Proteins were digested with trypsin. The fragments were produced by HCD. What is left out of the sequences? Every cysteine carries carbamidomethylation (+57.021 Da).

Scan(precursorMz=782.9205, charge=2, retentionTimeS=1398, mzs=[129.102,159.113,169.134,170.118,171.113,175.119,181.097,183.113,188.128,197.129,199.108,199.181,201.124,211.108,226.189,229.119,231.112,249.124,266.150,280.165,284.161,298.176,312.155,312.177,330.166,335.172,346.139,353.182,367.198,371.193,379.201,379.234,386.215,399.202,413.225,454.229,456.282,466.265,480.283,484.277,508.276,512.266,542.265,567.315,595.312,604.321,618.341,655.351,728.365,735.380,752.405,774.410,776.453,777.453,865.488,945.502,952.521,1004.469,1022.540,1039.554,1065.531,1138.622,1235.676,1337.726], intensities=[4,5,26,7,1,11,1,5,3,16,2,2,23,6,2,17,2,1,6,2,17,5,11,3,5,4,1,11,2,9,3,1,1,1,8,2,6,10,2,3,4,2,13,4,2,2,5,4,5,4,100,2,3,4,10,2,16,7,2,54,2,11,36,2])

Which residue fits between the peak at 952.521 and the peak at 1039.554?
The gap equals 87.033 and corresponds to serine (S), which has a residue mass of 87.032.

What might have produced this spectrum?
EVTPVSSIPIETHR
Posterior probability: 0.99

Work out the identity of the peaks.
{"internal PV-CO": 169.134, "internal TP-CO": 171.113, "y1": 175.119, "internal TP-H2O": 181.097, "internal PV": 197.129, "internal TP": 199.108, "a2": 201.124, "b2-H2O": 211.108, "b2": 229.119, "internal PVS-H2O": 266.150, "internal VTP-H2O": 280.165, "internal PVS": 284.161, "internal VTP": 298.176, "b3-H2O": 312.155, "y2": 312.177, "b3": 330.166, "internal PVSS": 371.193, "y3": 413.225, "internal PVSSI": 484.277, "b5-H2O": 508.276, "y4": 542.265, "b6-H2O": 595.312, "y11^2": 618.341, "y5": 655.351, "y6-NH3": 735.380, "y6": 752.405, "parent-NH3^2": 774.410, "y7": 865.488, "y8": 952.521, "y9": 1039.554, "y10": 1138.622, "y11": 1235.676}

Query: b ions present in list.
b2 and b3.

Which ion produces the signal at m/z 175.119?
That's y1 at m/z 175.119, in other words the last residue (R), charge 1+.